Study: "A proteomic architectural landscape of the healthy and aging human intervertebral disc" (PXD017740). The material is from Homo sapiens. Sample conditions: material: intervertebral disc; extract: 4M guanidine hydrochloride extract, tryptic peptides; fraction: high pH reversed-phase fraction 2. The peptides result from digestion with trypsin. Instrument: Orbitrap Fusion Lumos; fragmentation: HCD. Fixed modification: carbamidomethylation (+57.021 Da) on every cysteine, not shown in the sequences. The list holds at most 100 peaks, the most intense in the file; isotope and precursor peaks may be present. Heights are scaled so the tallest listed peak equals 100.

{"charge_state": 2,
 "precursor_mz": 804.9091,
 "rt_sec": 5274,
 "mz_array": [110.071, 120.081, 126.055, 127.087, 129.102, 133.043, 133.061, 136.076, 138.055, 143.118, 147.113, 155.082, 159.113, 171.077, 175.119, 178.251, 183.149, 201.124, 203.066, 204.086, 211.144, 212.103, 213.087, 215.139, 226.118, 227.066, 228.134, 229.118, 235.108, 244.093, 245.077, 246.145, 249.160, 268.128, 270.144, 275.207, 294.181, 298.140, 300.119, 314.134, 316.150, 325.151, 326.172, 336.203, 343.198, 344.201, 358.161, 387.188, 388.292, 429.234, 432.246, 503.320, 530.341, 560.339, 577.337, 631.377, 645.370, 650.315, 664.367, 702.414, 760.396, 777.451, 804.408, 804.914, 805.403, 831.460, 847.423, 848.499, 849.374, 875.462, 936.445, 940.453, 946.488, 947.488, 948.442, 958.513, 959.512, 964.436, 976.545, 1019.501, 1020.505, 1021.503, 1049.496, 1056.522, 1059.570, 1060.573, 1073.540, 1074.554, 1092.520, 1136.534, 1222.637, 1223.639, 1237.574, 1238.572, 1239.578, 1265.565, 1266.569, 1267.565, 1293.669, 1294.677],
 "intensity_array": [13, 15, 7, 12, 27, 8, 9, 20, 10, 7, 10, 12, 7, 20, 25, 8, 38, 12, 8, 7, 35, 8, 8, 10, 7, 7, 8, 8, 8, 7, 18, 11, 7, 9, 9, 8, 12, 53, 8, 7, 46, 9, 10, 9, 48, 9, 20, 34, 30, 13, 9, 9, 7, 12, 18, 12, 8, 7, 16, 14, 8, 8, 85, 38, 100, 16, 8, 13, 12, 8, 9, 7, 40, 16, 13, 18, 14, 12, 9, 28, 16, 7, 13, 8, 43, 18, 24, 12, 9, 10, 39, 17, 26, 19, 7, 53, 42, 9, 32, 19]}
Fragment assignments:
129.10 → y1-H2O
136.08 → imm(Y)
147.11 → y1
203.07 → b2
244.09 → int. AGN(deam)
275.21 → y2
298.14 → b3-H2O
316.15 → b3
343.20 → y7-NH3++
358.16 → int. LDE
387.19 → b4
388.29 → y3
503.32 → y4
560.34 → y5
631.38 → y6
702.41 → y7
804.91 → precursor++
831.46 → y8
946.49 → y9
947.49 → y9 isotope
1059.57 → y10
1060.57 → y10 isotope
1222.64 → y11
1223.64 → y11 isotope
1293.67 → y12
1294.68 → y12 isotope
Leading candidate: N(deam)SIAYLDEAAGN(deam)LKK 98%
Molecular formula: C70H113N17O26 | Share of listed intensity explained: 36% | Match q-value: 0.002 | From protein: Collagen alpha-1(II) chain (COL2A1, P02458) | Protein's organism: Homo sapiens | Observed mass: 1607.804 Da